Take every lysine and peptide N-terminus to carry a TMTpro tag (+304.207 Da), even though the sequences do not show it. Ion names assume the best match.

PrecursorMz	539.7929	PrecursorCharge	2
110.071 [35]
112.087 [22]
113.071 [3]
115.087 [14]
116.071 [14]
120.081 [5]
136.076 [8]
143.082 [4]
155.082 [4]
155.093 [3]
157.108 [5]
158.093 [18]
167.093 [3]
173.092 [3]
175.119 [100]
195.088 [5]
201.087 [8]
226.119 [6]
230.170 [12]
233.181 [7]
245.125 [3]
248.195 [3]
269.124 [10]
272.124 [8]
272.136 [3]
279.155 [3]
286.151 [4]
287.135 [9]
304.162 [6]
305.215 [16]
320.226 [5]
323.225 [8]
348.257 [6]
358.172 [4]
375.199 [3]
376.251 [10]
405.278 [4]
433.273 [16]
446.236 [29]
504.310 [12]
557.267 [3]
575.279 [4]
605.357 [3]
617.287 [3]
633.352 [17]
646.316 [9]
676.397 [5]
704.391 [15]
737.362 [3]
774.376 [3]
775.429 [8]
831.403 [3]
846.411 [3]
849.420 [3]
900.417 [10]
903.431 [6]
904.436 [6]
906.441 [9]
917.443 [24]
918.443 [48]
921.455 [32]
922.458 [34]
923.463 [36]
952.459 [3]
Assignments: {"175.119": "y1+", "304.162": "y2+", "375.199": "y3+", "446.236": "y4+", "575.279": "y5+", "646.316": "y6+", "433.273": "b1+", "504.310": "b2+", "633.352": "b3+", "704.391": "b4+", "775.429": "b5+", "157.108": "y1-H2O+", "158.093": "y1-NH3+", "286.151": "y2-H2O+", "287.135": "y2-NH3+", "358.172": "y3-NH3+", "557.267": "y5-H2O+", "405.278": "a1+", "605.357": "a3+", "676.397": "a4+", "272.124": "internal-AEA", "112.087": "imm R-NH3", "305.215": "tag ion"}
Candidates:
1. QAEAAER - 0.99
PTMs: only the fixed ones; Calculated monoisotopic mass: 1077.5739 Da; Species: Homo sapiens; Measured neutral mass: 1077.571 Da; Residues whose order the peaks leave open: none

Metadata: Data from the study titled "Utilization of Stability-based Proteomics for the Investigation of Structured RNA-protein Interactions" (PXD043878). Sample from Homo sapiens. Conditions of this sample: strain: LNCaP; material: nuclear lysate. The protein sample was treated with trypsin for digestion. How were the spectra acquired? On Orbitrap Exploris 480, using HCD.